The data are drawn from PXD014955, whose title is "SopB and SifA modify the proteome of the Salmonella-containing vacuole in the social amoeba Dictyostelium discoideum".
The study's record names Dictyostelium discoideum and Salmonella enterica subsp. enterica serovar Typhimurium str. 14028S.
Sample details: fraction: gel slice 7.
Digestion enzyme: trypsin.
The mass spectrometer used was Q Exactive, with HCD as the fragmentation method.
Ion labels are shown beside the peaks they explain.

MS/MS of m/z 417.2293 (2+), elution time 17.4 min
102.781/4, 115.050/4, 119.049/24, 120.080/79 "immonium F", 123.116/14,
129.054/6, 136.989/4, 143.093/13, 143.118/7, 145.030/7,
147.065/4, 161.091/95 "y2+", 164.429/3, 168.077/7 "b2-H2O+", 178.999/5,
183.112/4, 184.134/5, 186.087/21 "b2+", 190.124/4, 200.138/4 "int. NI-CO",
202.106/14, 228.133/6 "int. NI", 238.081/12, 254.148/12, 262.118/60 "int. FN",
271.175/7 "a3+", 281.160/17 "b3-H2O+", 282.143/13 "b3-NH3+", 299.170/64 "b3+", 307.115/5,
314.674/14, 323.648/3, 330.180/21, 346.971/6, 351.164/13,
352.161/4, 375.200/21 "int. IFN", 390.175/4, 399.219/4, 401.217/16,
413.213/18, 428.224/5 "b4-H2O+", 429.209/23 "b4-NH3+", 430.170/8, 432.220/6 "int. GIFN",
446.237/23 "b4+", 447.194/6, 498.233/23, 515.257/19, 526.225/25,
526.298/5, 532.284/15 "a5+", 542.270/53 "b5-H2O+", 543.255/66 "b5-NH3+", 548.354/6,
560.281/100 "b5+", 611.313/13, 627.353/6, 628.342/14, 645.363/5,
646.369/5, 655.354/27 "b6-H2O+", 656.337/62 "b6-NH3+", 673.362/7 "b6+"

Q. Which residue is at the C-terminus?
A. A, that is, alanine.

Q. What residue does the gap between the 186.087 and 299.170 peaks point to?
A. The observed gap, 113.083, agrees with the residue mass of leucine or isoleucine (L/I), 113.084.

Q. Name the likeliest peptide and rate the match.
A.
#1 QGIFNIAA (prob. 98%)